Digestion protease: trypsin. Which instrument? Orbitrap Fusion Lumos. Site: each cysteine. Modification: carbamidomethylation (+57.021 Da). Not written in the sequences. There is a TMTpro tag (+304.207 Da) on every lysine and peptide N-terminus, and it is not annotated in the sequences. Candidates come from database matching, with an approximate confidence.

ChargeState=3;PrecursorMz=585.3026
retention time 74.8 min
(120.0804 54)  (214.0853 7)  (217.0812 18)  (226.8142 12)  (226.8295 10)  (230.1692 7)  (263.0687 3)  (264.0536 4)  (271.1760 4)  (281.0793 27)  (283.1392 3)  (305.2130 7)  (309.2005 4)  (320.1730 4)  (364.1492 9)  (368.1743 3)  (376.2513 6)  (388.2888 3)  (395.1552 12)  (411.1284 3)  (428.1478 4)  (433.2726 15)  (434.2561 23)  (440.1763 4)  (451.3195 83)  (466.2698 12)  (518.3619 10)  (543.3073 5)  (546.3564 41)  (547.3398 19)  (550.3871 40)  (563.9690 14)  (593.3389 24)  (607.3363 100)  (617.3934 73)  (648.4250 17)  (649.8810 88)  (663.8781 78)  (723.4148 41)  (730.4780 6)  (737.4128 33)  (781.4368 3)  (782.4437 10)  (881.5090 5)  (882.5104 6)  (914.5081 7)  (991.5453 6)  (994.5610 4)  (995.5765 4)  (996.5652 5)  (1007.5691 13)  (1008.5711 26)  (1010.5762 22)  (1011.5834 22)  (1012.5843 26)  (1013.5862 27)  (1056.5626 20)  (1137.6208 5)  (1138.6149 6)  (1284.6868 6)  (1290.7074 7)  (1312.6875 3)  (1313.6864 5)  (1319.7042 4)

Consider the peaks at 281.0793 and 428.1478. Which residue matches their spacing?
The residue matching the gap of 147.0685 is phenylalanine (F), residue mass 147.0684.

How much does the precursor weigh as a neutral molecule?
The m/z less the proton mass (1.00728), all multiplied by 3, is 1752.886 Da.

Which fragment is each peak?
y2+ +M[+15.9949]D at 281.0793, y3+ +F at 428.1478, b1+ +E at 434.2561, b2+ +I at 547.3398, b5++ +PMR at 466.2698, b7++ +PG at 543.3073, b8++ +Q at 607.3363, b9++ +L at 663.8781, b10++ +F at 737.4128, y2-CH4SO+ at 217.0812, y2-H2O+ at 263.0687, y3-CH4SO+ at 364.1492, b5-NH3+ at 914.5081, b6-H2O+ at 1010.5762, precursor-CH4SO+++ at 563.9690, internal PGQ at 283.1392, F immonium at 120.0804, whole tag at 305.2130, b6-H2O+ 13C at 1011.5834, b6-H2O+ 13C2 at 1012.5843, b6-H2O+ 13C3 at 1013.5862

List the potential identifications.
EIPMRPGQLFM[+15.9949]D (prob. 0.99)

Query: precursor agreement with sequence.
Error in ppm: -0.2 (calculated m/z 585.3027).